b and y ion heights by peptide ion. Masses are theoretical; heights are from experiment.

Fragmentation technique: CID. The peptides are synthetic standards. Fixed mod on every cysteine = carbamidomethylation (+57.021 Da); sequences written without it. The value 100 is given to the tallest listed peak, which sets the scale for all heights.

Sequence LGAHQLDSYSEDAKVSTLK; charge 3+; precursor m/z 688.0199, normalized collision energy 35
242.150 6 b3
254.137 1 b5^2
260.197 9 y2
274.176 4 y5^2
338.224 7 y6^2
361.245 8 y3
368.193 3 b7^2
373.742 43 y7^2
379.209 28 b4
431.256 14 y8^2
448.277 32 y4
493.241 8 b9^2
495.777 19 y9^2
507.267 31 b5
539.293 71 y10^2
547.345 59 y5
601.278 30 b11^2
620.352 37 b6
658.791 33 b12^2
664.341 100 y12^2
675.440 66 y6
694.310 5 b13^2
721.854 38 y13^2
735.378 53 b7
746.477 34 y7
758.357 14 b14^2
778.396 90 y14^2
807.892 30 b15^2
822.410 21 b8
842.425 79 y15^2
851.408 20 b16^2
861.504 50 y8
901.931 13 b17^2
910.955 29 y16^2
946.473 12 y17^2
958.473 46 b18^2
974.984 12 y18^2
985.474 28 b9
990.547 32 y9
1072.506 14 b10
1077.579 49 y10
1201.548 15 b11
1240.642 1 y11
1316.575 23 b12
1327.674 4 y12
1387.612 16 b13
1442.701 1 y13
1515.707 1 b14

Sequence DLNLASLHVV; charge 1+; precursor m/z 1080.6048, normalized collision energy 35
343.161 1 b3
354.214 5 y3
456.245 1 b4
467.298 1 y4
527.282 2 b5
554.330 4 y5
614.314 2 b6
625.367 2 y6
727.398 4 b7
738.451 2 y7
852.494 2 y8
864.457 64 b8
963.526 100 b9
965.578 7 y9

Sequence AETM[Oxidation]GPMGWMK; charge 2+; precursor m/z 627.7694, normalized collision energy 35
201.087 4 b2
278.153 10 y2
302.135 4 b3
375.177 1 y6^2
449.170 6 b4
464.233 4 y3
477.206 4 y8^2
506.192 4 b5
521.254 18 y4
527.730 100 y9^2
592.251 4 y10^2
603.244 2 b6
652.295 1 y5
734.285 8 b7
749.347 12 y6
791.306 2 b8
806.369 33 y7
953.404 13 y8
977.386 13 b9
1054.452 13 y9
1108.426 10 b10
1183.495 1 y10

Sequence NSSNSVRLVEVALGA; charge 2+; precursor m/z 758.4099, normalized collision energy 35
260.160 4 y3
289.114 1 b3
331.198 9 y4
373.183 1 b7^2
403.157 1 b4
430.266 3 y5
464.285 1 y9^2
479.259 1 b9^2
490.189 1 b5
513.819 1 y10^2
543.781 4 b10^2
557.335 1 y11^2
559.309 7 y6
589.258 2 b6
593.315 20 b11^2
628.833 100 b12^2
657.872 17 y13^2
658.377 6 y7
685.375 92 b13^2
701.388 6 y14^2
713.886 48 b14^2
745.359 2 b7
771.461 1 y8
858.443 3 b8
927.562 5 y9
957.511 17 b9
1026.631 2 y10
1086.554 10 b10
1113.663 2 y11
1185.622 26 b11
1227.706 2 y12
1256.659 20 b12
1314.738 1 y13
1369.743 1 b13
1401.770 1 y14
1426.765 1 b14

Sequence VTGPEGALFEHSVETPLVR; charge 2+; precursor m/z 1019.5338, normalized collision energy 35
355.198 2 b4
387.271 1 y3
484.240 26 b5
484.324 26 y4
519.291 2 y9^2
541.262 8 b6
583.812 2 y10^2
585.372 46 y5
612.299 4 b7
613.296 2 b12^2
657.346 2 y11^2
713.888 3 y12^2
714.414 31 y6
725.383 7 b8
727.352 1 b14^2
749.407 3 y13^2
777.875 24 b15^2
777.917 24 y14^2
813.483 22 y7
826.402 1 b16^2
842.439 3 y15^2
872.451 8 b9
890.965 35 y16^2
900.515 56 y8
919.476 100 y17^2
932.478 1 b18^2
970.000 28 y18^2
1001.494 38 b10
1037.574 66 y9
1138.553 29 b11
1166.616 58 y10
1225.585 13 b12
1313.685 67 y11
1324.653 15 b13
1426.769 36 y12
1453.696 33 b14
1497.806 9 y13
1554.743 24 b15
1554.828 24 y14
1651.796 1 b16
1683.870 1 y15
1764.880 2 b17
1780.923 1 y16
1837.944 1 y17
1863.949 6 b18

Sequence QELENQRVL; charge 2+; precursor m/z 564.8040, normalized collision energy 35
231.170 16 y2
258.108 17 b2
258.169 17 y4^2
315.190 1 y5^2
371.193 16 b3
379.711 5 y6^2
387.271 48 y3
436.253 30 y7^2
449.723 11 b7^2
499.257 100 b8^2
500.235 10 b4
515.330 29 y4
614.278 4 b5
629.373 80 y5
742.337 5 b6
758.416 40 y6
871.500 42 y7
898.438 5 b7
997.506 1 b8
1000.542 1 y8

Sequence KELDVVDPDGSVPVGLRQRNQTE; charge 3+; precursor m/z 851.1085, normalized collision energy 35
249.108 1 y2
258.145 1 b2
371.229 1 b3
377.167 1 y3
388.188 1 y6^2
400.213 1 b7^2
466.239 1 y7^2
486.256 3 b4
491.210 1 y4
506.253 1 b9^2
522.781 1 y8^2
534.764 1 b10^2
551.292 1 y9^2
578.280 1 b11^2
585.324 3 b5
627.814 1 b12^2
647.311 1 y5
649.352 2 y11^2
676.341 1 b13^2
684.393 4 b6
698.886 1 y12^2
742.402 1 y13^2
754.386 1 b15^2
770.913 43 y14^2
775.369 1 y6
799.420 20 b7
810.928 1 b16^2
828.427 2 y15^2
876.953 100 y16^2
888.978 1 b17^2
896.472 1 b8
931.470 1 y7
934.466 15 y17^2
953.007 1 b18^2
984.001 19 y18^2
1011.499 4 b9
1031.058 1 b19^2
1033.535 15 y19^2
1091.048 9 y20^2
1101.576 1 y9
1147.590 15 y21^2
1155.553 1 b11
1200.644 1 y10
1212.112 12 y22^2
1254.621 1 b12
1297.697 1 y11
1351.674 1 b13
1450.742 1 b14
1507.764 1 b15
1540.819 1 y14
1867.926 1 y17

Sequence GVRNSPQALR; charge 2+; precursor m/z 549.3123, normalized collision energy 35
157.097 2 b2
175.119 51 y1
288.203 12 y2
292.679 3 y5^2
306.167 2 b6^2
313.198 25 b3
336.195 1 y6^2
359.240 15 y3
370.196 8 b7^2
393.217 5 y7^2
405.714 20 b8^2
427.241 26 b4
462.257 10 b9^2
471.267 20 y8^2
487.299 11 y4
514.273 31 b5
520.802 5 y9^2
584.352 91 y5
611.326 4 b6
671.383 59 y6
739.385 34 b7
785.426 100 y7
810.422 59 b8
923.506 89 b9
941.528 13 y8